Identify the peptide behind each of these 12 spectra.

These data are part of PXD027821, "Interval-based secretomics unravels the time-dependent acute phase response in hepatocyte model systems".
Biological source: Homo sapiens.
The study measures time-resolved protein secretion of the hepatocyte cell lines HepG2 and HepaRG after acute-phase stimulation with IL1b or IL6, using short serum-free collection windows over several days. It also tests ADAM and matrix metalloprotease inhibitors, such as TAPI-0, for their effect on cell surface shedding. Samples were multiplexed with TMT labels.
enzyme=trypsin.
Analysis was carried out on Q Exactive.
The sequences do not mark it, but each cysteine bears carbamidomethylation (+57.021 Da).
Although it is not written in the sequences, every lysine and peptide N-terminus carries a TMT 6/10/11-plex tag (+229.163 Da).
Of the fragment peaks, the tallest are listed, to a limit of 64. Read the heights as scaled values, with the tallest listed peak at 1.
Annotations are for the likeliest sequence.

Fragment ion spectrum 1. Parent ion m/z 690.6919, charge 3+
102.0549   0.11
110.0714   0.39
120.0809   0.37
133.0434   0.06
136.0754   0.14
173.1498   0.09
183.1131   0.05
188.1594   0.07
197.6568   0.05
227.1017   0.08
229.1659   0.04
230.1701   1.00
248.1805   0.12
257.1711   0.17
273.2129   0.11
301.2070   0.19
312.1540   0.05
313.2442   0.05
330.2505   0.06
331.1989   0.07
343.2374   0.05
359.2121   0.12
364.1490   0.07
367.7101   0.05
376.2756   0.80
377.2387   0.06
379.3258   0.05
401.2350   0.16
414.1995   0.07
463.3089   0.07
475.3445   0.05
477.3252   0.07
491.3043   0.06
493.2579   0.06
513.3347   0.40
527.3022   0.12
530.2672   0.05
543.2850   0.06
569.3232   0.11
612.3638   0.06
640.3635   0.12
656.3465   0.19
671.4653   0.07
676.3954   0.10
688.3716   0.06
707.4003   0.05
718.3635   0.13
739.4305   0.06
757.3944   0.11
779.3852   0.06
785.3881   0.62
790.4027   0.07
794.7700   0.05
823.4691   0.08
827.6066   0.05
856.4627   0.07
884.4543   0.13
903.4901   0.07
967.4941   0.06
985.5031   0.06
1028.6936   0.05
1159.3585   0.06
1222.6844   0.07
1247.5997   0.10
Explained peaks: 376.2756 y1, 513.3347 y2, 257.1711 y2^2, 676.3954 y3, 823.4691 y4, 543.2850 y6^2, 301.2070 b1, 527.3022 b3, 656.3465 b4, 785.3881 b5, 884.4543 b6, 985.5031 b7, 1247.5997 b9, 967.4941 b7-18, 273.2129 a1, 757.3944 a5, 856.4627 a6, 227.1017 internal PE, 364.1490 internal TFD, 102.0549 imm(E), 110.0714 imm(H), 120.0809 imm(F), 136.0754 imm(Y), 230.1701 cleaved tag
Suggested sequence: APEEEVTFDFYHK, probability 99%
Error: +1.3 ppm; Protein match: E3 ubiquitin-protein ligase UBR1 (UBR1, Q8IWV7); Taxon: Homo sapiens

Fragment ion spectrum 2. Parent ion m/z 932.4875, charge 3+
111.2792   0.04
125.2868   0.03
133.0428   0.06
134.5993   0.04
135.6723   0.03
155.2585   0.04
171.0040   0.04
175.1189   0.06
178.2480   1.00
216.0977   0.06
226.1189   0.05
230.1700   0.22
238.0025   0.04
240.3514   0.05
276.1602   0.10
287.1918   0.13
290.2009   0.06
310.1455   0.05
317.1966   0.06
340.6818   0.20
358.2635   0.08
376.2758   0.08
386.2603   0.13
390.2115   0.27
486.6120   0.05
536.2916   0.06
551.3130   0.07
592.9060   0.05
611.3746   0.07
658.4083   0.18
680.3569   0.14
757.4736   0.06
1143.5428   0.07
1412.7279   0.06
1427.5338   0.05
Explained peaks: 376.2758 y1, 658.4083 y4, 757.4736 y5, 551.3130 b3, 276.1602 b3^2, 680.3569 b4, 340.6818 b4^2, 390.2115 b5^2, 1143.5428 b8, 358.2635 y1-18, 386.2603 a2, 133.0428 imm(C(cam)), 230.1700 cleaved tag
Suggested sequence: SPHEVFGCVVPEGGSQAAVGPQK, probability 90%
Error: -2.5 ppm; Protein match: EZH inhibitory protein (EZHIP, Q86X51); Taxon: Homo sapiens

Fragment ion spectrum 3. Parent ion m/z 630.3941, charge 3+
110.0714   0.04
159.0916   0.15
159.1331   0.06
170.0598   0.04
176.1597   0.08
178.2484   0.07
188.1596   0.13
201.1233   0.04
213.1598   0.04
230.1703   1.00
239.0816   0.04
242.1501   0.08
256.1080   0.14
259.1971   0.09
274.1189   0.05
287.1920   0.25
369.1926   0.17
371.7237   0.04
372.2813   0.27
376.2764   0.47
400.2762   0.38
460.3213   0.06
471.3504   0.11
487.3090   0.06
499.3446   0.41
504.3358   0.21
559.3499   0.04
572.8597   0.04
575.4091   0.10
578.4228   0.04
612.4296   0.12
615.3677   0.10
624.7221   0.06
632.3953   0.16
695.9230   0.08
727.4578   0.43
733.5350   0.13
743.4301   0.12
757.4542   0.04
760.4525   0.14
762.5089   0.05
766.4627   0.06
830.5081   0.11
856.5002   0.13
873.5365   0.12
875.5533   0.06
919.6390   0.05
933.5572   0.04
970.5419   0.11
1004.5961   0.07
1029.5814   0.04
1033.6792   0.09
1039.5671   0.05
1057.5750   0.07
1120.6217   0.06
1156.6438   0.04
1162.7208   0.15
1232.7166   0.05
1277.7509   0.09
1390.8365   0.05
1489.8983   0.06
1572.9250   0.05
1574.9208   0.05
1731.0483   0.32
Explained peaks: 376.2764 y1, 733.5350 y2, 919.6390 y4, 460.3213 y4^2, 1033.6792 y5, 1162.7208 y6, 1277.7509 y7, 1390.8365 y8, 695.9230 y8^2, 1489.8983 y9, 287.1920 b1, 400.2762 b2, 499.3446 b3, 612.4296 b4, 727.4578 b5, 856.5002 b6, 970.5419 b7, 1057.5750 b8, 1156.6438 b9, 757.4542 b10^2, 572.8597 y6-18^2, 1039.5671 b8-18, 259.1971 a1, 372.2813 a2, 471.3504 a3, 1029.5814 a8, 624.7221 precursor-17^3, 213.1598 internal LV, 230.1703 cleaved tag
Suggested sequence: GLVLDENSVKK, probability 99%
Error: +0.1 ppm; Protein match: Extracellular matrix organizing protein FRAS1 (FRAS1, Q86XX4); Taxon: Homo sapiens

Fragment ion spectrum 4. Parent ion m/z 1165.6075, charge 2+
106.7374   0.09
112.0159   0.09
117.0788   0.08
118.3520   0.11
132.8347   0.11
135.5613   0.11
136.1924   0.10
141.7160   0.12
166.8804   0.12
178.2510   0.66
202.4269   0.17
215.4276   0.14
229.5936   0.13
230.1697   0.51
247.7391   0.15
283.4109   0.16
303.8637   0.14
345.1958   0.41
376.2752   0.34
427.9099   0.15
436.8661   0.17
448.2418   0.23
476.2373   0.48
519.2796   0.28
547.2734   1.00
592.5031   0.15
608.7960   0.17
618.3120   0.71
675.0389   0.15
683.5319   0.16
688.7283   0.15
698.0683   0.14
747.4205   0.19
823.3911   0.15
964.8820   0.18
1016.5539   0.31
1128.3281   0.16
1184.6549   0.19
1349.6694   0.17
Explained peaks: 376.2752 y1, 747.4205 y5, 1016.5539 y8, 1184.6549 y10, 345.1958 b1, 476.2373 b2, 547.2734 b3, 618.3120 b4, 448.2418 a2, 519.2796 a3, 230.1697 cleaved tag
Suggested sequence: DMAAPGTSSVPAPTAGNAEK, probability 90%
Error: +0.6 ppm; Protein match: Probable ATP-dependent RNA helicase DDX46 (DDX46, Q7L014); Taxon: Homo sapiens

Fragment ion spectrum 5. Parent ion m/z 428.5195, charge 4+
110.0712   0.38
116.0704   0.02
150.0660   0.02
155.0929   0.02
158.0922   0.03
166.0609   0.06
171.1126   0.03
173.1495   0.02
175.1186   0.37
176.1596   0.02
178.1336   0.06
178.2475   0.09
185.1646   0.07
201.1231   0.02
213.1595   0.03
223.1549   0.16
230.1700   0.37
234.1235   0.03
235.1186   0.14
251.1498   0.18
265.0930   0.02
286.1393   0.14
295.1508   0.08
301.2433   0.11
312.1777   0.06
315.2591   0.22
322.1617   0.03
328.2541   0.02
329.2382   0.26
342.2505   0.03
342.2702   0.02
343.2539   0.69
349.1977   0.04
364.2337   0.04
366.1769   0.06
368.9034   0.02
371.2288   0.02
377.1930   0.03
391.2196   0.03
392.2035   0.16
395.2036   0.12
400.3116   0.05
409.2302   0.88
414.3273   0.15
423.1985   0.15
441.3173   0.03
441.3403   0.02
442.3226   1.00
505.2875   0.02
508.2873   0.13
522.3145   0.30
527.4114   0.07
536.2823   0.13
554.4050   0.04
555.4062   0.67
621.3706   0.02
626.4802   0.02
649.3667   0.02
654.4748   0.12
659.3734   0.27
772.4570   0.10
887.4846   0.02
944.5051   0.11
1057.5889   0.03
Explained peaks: 175.1186 y1, 312.1777 y2, 409.2302 y3, 522.3145 y4, 659.3734 y5, 772.4570 y6, 887.4846 y7, 944.5051 y8, 1057.5889 y9, 343.2539 b1, 442.3226 b2, 555.4062 b3, 654.4748 b4, 158.0922 y1-17, 295.1508 y2-17, 391.2196 y3-18, 392.2035 y3-17, 505.2875 y4-17, 315.2591 a1, 414.3273 a2, 527.4114 a3, 626.4802 a4, 171.1126 internal LG, 185.1646 internal VL-28, 213.1595 internal VL, 223.1549 internal LH-28, 235.1186 internal PH, 251.1498 internal LH, 286.1393 internal LGD, 364.2337 internal LHI, 366.1769 internal DLH, 423.1985 internal GDLH, 110.0712 imm(H), 230.1700 cleaved tag
Suggested sequence: LVLVLGDLHIPHR, probability 99%
Error: -1.1 ppm; Protein match: Vacuolar protein sorting-associated protein 29 (VPS29, Q9UBQ0); Taxon: Homo sapiens

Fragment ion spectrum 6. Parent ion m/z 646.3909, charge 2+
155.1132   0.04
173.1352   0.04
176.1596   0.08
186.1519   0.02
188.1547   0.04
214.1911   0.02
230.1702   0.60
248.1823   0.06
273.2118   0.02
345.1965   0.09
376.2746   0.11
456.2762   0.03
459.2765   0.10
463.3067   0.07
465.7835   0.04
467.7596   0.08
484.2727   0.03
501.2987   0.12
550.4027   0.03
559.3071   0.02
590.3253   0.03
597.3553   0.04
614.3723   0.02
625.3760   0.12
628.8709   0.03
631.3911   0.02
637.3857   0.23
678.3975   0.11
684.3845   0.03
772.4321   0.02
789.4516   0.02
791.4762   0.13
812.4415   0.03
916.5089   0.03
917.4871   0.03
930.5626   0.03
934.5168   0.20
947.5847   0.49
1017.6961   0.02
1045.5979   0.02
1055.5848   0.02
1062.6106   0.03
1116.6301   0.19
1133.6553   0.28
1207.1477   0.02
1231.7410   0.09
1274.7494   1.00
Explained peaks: 376.2746 y1, 463.3067 y2, 678.3975 y4, 791.4762 y5, 947.5847 y6, 345.1965 b1, 501.2987 b2, 614.3723 b3, 916.5089 b6, 930.5626 y6-17, 465.7835 y6-17^2, 484.2727 b2-17, 597.3553 b3-17, 684.3845 b4-17, 812.4415 b5-17, 637.3857 precursor-18^2, 230.1702 cleaved tag
Suggested sequence: DRLSQSK, probability 95%
Error: +0.9 ppm

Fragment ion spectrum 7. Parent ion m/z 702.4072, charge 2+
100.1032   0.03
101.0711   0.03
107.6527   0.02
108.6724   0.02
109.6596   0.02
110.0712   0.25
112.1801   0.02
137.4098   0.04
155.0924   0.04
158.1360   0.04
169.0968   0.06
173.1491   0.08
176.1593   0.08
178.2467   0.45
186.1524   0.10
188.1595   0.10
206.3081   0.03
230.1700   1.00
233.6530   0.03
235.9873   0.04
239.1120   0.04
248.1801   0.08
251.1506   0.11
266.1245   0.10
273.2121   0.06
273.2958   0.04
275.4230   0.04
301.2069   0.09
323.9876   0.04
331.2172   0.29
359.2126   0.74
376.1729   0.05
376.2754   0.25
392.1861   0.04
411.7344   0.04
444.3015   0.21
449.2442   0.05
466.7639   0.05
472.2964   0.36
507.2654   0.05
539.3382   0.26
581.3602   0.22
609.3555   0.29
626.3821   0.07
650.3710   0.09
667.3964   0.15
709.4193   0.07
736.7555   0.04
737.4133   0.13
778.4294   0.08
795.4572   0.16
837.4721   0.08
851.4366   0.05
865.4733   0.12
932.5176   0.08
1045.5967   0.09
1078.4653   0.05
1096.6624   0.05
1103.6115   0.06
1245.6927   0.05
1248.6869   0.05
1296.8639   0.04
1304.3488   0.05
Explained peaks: 376.2754 y1, 539.3382 y2, 667.3964 y3, 795.4572 y4, 932.5176 y5, 466.7639 y5^2, 1045.5967 y6, 359.2126 b1, 472.2964 b2, 609.3555 b3, 737.4133 b4, 865.4733 b5, 650.3710 y3-17, 778.4294 y4-17, 331.2172 a1, 444.3015 a2, 581.3602 a3, 709.4193 a4, 837.4721 a5, 251.1506 internal LH, 266.1245 internal HQ, 507.2654 internal LHQQ, 101.0711 imm(Q), 110.0712 imm(H), 230.1700 cleaved tag
Suggested sequence: ELHQQYK, probability 99%
Error: +1.7 ppm; Protein match: Lysine-specific histone demethylase 1A (KDM1A, O60341); Taxon: Homo sapiens

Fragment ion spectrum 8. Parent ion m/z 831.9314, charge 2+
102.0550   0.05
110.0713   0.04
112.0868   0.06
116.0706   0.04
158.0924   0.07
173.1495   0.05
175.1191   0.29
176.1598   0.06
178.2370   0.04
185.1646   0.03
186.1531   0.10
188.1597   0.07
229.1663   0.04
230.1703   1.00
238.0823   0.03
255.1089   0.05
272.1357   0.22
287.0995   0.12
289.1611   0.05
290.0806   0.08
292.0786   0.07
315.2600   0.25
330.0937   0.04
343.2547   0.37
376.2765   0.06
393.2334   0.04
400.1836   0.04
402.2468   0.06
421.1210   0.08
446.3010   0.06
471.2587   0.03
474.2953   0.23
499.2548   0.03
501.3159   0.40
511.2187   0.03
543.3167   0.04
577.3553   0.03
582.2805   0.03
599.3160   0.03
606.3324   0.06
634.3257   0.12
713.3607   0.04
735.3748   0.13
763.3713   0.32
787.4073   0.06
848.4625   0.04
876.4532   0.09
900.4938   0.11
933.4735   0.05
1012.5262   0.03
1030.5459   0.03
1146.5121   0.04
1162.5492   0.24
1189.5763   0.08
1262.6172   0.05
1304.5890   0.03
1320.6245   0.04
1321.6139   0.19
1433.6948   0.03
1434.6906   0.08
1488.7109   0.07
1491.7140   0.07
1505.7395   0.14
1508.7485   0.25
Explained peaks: 175.1191 y1, 289.1611 y2, 402.2468 y3, 501.3159 y4, 787.4073 y7, 900.4938 y8, 1189.5763 y10, 343.2547 b1, 474.2953 b2, 634.3257 b3, 763.3713 b4, 876.4532 b5, 933.4735 b6, 1162.5492 b8, 158.0924 y1-17, 272.1357 y2-17, 599.3160 y5-17, 713.3607 y6-17, 315.2600 a1, 446.3010 a2, 606.3324 a3, 735.3748 a4, 848.4625 a5, 287.0995 internal GND, 290.0806 internal CE, 292.0786 internal MC, 400.1836 internal LGND, 421.1210 internal MCE, 102.0550 imm(E), 112.0868 imm(R-17), 230.1703 cleaved tag
Suggested sequence: LMCELGNDVINR, probability 99%
Error: +3.0 ppm; Protein match: Arf-GAP with coiled-coil, ANK repeat and PH domain-containing protein 2 (ACAP2, Q15057); Taxon: Homo sapiens

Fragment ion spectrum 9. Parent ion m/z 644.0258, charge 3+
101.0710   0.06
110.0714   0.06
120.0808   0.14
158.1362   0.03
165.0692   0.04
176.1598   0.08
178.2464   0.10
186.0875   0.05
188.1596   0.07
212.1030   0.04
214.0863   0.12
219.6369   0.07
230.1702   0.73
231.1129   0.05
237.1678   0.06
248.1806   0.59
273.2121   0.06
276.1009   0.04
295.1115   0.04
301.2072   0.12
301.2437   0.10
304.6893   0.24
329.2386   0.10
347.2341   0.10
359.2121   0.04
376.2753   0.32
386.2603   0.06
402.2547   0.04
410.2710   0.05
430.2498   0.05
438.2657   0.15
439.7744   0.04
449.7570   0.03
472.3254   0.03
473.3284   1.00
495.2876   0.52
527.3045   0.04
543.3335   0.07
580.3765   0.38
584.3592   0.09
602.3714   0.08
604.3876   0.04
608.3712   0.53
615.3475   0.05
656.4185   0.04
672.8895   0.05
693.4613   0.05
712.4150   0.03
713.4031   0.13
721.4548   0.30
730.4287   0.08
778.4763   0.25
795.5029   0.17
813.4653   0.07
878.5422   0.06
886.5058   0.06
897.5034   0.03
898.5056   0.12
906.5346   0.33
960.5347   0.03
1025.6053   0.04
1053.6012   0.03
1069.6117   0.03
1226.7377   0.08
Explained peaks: 376.2753 y1, 473.3284 y2, 237.1678 y2^2, 602.3714 y3, 730.4287 y4, 301.2072 b1, 438.2657 b2, 219.6369 b2^2, 495.2876 b3, 608.3712 b4, 304.6893 b4^2, 721.4548 b5, 778.4763 b6, 906.5346 b7, 1053.6012 b8, 527.3045 b8^2, 584.3592 y3-18, 712.4150 y4-18, 713.4031 y4-17, 813.4653 y5-64, 960.5347 y6-64, 273.2121 a1, 410.2710 a2, 580.3765 a4, 693.4613 a5, 878.5422 a7, 1025.6053 a8, 186.0875 internal GQ, 276.1009 internal M[Oxidation]Q, 295.1115 internal FM[Oxidation], 101.0710 imm(Q), 110.0714 imm(H), 120.0808 imm(F), 230.1702 cleaved tag
Suggested sequence: AHGLIGQFM[Oxidation]QEPK, probability 99%
Error: +0.4 ppm; Protein match: Inter-alpha-trypsin inhibitor heavy chain H2 (ITIH2, P19823); Taxon: Homo sapiens

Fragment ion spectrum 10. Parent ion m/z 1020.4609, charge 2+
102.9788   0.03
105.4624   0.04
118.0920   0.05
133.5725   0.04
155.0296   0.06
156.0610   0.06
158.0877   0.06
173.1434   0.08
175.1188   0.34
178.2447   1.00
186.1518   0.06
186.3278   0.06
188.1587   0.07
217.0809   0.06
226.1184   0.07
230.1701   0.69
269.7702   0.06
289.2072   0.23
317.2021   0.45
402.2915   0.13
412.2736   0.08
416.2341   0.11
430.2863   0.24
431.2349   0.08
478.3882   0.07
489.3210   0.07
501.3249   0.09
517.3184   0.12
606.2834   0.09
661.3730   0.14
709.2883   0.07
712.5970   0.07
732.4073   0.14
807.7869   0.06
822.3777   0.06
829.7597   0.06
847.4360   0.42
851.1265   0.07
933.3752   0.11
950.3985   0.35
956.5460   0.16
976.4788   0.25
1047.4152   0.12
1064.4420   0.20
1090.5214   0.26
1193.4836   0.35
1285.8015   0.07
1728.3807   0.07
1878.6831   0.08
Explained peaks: 175.1188 y1, 606.2834 y6, 950.3985 y9, 1064.4420 y10, 1193.4836 y11, 317.2021 b1, 430.2863 b2, 517.3184 b3, 661.3730 b5, 732.4073 b6, 847.4360 b7, 976.4788 b8, 1090.5214 b9, 933.3752 y9-17, 1047.4152 y10-17, 412.2736 b2-18, 289.2072 a1, 402.2915 a2, 489.3210 a3, 217.0809 internal SE, 230.1701 cleaved tag
Suggested sequence: SLSGSADENPSCGTGSER, probability 99%
Error: +0.4 ppm; Protein match: EZH inhibitory protein (EZHIP, Q86X51); Taxon: Homo sapiens

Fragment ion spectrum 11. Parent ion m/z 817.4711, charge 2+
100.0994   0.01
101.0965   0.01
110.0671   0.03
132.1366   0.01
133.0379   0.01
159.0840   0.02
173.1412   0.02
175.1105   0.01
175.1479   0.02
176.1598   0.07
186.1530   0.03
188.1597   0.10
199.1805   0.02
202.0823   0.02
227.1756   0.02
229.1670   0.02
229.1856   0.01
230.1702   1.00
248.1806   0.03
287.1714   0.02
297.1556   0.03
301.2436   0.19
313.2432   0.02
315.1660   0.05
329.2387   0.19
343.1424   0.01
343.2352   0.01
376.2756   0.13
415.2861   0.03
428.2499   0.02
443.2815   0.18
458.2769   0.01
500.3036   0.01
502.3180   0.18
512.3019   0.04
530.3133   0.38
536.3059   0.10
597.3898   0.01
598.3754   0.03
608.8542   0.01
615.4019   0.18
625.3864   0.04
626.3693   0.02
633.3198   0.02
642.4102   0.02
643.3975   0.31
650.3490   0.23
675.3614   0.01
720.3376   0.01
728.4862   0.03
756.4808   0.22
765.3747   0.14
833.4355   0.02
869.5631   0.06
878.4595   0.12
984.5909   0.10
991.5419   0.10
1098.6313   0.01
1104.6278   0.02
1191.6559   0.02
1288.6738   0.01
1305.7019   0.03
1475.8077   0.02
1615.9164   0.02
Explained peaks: 376.2756 y1, 536.3059 y2, 650.3490 y3, 765.3747 y4, 878.4595 y5, 991.5419 y6, 1104.6278 y7, 1191.6559 y8, 1305.7019 y9, 329.2387 b1, 443.2815 b2, 530.3133 b3, 643.3975 b4, 756.4808 b5, 869.5631 b6, 984.5909 b7, 1098.6313 b8, 633.3198 y3-17, 1288.6738 y9-17, 512.3019 b3-18, 625.3864 b4-18, 626.3693 b4-17, 301.2436 a1, 415.2861 a2, 502.3180 a3, 615.4019 a4, 728.4862 a5, 199.1805 internal II-28, 202.0823 internal NS, 227.1756 internal II, 297.1556 internal NSI-18, 315.1660 internal NSI, 428.2499 internal NSII, 230.1702 cleaved tag
Suggested sequence: VNSIIIDNCK, probability 99%
Error: +0.1 ppm; Protein match: Adenylyl cyclase-associated protein 2 (CAP2, P40123); Taxon: Homo sapiens

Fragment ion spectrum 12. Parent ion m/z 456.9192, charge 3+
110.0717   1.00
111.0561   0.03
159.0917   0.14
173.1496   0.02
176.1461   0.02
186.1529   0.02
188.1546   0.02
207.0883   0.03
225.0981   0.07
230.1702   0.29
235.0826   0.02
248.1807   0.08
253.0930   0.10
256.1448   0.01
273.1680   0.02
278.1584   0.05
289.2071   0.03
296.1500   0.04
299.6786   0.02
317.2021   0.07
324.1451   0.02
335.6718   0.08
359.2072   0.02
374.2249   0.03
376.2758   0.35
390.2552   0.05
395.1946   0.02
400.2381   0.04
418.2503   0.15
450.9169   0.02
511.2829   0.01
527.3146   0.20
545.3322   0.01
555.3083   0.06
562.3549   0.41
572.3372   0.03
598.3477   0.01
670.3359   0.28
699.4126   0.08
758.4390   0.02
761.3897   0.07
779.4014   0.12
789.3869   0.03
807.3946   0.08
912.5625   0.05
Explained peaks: 376.2758 y1, 562.3549 y2, 699.4126 y3, 317.2021 b1, 418.2503 b2, 555.3083 b3, 278.1584 b3^2, 670.3359 b4, 335.6718 b4^2, 807.3946 b5, 545.3322 y2-17, 273.1680 y2-17^2, 400.2381 b2-18, 789.3869 b5-18, 395.1946 b5-18^2, 289.2071 a1, 390.2552 a2, 527.3146 a3, 779.4014 a5, 450.9169 precursor-18^3, 225.0981 internal HD-28, 253.0930 internal HD, 296.1500 internal HW-28, 324.1451 internal HW, 110.0717 imm(H), 159.0917 imm(W), 230.1702 cleaved tag
Suggested sequence: STHDHWK, probability 99%
Error: +0.4 ppm; Protein match: Inorganic pyrophosphatase (PPA1, Q15181); Taxon: Homo sapiens